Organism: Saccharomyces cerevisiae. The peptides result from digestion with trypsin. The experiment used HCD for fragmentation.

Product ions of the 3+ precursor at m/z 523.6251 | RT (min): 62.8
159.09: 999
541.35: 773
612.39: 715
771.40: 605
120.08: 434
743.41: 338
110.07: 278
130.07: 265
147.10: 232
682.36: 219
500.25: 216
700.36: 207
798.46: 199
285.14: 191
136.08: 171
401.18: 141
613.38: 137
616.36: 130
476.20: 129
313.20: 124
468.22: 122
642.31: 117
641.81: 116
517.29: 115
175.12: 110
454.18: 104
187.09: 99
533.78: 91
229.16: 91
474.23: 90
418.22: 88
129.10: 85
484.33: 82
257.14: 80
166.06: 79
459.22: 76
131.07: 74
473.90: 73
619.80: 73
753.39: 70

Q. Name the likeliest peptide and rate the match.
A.
1) REDVLSAWAGVRPL [confident, 99%]

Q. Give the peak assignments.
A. 229.16 y2, 484.33 y4, 541.35 y5, 612.39 y6, 798.46 y7, 401.18 b3, 500.25 b4, 700.36 b6, 771.40 b7, 682.36 b6-H2O, 753.39 b7-H2O, 743.41 a7, 313.20 GVR internal, 159.09 imm. W

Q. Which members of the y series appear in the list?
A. y2, y4, y5, y6 and y7.

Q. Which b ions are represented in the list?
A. b3, b4, b6 and b7.

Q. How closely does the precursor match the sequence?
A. The theoretical value, m/z 523.6230, yields a relative error of +4.1 ppm.